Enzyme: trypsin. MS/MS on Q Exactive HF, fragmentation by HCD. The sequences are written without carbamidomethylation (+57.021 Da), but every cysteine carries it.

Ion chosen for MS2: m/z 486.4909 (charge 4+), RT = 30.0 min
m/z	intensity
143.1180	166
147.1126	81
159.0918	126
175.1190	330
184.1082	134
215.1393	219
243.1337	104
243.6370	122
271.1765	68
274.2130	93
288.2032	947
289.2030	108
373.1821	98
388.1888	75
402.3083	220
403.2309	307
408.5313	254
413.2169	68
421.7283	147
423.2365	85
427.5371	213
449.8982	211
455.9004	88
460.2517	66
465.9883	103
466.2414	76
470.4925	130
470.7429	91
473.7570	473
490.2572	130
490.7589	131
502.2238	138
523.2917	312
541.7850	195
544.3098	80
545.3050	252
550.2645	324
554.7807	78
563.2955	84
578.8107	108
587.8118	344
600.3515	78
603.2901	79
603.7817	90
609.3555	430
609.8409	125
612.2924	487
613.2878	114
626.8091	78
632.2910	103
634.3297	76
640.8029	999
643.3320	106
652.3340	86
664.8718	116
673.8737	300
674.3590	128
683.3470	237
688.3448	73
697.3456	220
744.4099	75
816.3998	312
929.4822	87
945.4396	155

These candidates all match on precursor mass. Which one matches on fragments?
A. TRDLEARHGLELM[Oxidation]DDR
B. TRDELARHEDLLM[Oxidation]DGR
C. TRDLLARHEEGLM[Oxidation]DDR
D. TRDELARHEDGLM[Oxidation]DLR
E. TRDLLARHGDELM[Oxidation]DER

Option: D; peptide: TRDELARHEDGLM[Oxidation]DLR.

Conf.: very high
Fragment ions:
  175.1190 y_1
  288.2032 y_2
  403.2309 y_3
  550.2645 y_4
  373.1821 b_3
  502.2238 b_4
  421.7283 b_7(2+)
  490.2572 b_8(2+)
  554.7807 b_9(2+)
  612.2924 b_10(2+)
  408.5313 b_10(3+)
  640.8029 b_11(2+)
  427.5371 b_11(3+)
  697.3456 b_12(2+)
  271.1765 y_2-NH3
  413.2169 b_7-NH3(2+)
  603.2901 b_10-H2O(2+)
  603.7817 b_10-NH3(2+)
  632.2910 b_11-NH3(2+)
  688.3448 b_12-H2O(2+)
  470.4925 precursor-CH4SO(4+)
  215.1393 int. EL-CO
  243.1337 int. EL
  470.7429 precursor-CH4SO(4+)+i
  490.7589 b_8(2+)+i